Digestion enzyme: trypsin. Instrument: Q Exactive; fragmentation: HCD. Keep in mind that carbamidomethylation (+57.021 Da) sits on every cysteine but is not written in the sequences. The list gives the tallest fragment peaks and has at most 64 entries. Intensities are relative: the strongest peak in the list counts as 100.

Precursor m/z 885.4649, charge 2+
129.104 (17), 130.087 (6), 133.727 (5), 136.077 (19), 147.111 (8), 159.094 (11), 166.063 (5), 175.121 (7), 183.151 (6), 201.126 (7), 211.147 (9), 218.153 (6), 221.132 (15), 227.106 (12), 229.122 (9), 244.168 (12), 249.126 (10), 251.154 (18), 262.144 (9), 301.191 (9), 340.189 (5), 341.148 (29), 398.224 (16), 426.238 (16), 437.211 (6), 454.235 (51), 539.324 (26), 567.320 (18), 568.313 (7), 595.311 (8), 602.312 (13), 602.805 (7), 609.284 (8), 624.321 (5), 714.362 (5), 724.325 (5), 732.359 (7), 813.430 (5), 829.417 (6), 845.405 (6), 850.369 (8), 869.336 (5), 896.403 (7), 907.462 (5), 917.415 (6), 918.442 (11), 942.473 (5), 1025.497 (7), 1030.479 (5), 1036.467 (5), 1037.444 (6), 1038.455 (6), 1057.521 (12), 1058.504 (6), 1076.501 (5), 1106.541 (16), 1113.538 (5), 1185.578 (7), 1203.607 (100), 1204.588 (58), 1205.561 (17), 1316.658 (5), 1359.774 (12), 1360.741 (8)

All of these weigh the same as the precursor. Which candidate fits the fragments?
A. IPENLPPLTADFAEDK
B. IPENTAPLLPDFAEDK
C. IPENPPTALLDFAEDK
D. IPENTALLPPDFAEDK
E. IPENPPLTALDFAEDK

A, sequence IPENLPPLTADFAEDK. Series b and y, matched ions: 12 for A, 8 for B, 8 for C, 8 for D and 8 for E.

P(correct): 99%
Peaks accounted for: y1-H2O at 129.104 | y1-NH3 at 130.087 | y1 at 147.111 | a2 at 183.151 | b2 at 211.147 | y2 at 262.144 | b3 at 340.189 | int. PEN at 341.148 | a4 at 426.238 | b4-NH3 at 437.211 | b4 at 454.235 | a5 at 539.324 | b5 at 567.320 | int. PPLTAD at 595.311 | y11 2+ at 602.312 | y5 at 609.284 | y6 at 724.325 | y8 at 896.403 | y10 at 1106.541 | y11-H2O at 1185.578 | y11 at 1203.607 | y12 at 1316.658